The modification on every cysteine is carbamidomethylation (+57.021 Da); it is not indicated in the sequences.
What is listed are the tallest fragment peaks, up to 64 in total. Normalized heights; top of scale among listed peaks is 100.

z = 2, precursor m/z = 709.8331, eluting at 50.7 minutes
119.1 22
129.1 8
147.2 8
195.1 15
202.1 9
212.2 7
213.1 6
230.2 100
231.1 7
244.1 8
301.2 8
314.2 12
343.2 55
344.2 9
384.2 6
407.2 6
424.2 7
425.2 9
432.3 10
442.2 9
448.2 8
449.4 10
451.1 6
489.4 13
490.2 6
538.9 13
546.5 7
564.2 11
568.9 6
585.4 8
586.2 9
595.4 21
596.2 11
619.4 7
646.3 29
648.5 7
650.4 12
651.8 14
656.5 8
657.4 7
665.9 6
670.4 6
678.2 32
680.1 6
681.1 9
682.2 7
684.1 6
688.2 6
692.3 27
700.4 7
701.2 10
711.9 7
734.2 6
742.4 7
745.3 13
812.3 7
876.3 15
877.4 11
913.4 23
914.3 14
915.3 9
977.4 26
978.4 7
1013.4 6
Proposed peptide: TQLVTMCHM[+15.9949]GPK
Confidence: 99%
Formula: C58H99N17O18S3; Calculated monoisotopic mass: 1417.6516 Da; Share of listed intensity explained: 50%; Backbone bonds with an ion: 10 of 11; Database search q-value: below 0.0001; Protein match: Transcription elongation factor SPT6 (Supt6h, Q62383); Neutral mass: 1417.652 Da
Matched peaks: 230.2 is b2 | 343.2 is b3 | 646.3 is a6 | 977.4 is y8 | 595.4 is y10(2+) | 876.3 is y7 | 745.3 is y6 | 489.4 is y8(2+) | 538.9 is y9(2+) | 650.4 is y11-18(2+) | 202.1 is a2 | 425.2 is b4-17 | 442.2 is b4 | 586.2 is y10-18(2+) | 585.4 is y5 | 244.1 is y2 | 301.2 is y3 | 448.2 is y4 | 129.1 is y1-18 | 147.2 is y1 | 978.4 is y8 isotope | 424.2 is b4-18 | 212.2 is b2-18

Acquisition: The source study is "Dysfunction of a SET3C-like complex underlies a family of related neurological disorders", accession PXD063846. Sampled organism(s): Mus musculus. Proteins were cut into peptides with trypsin. The method of fragmentation was HCD. Fragment m/z values are accurate only to about 0.5.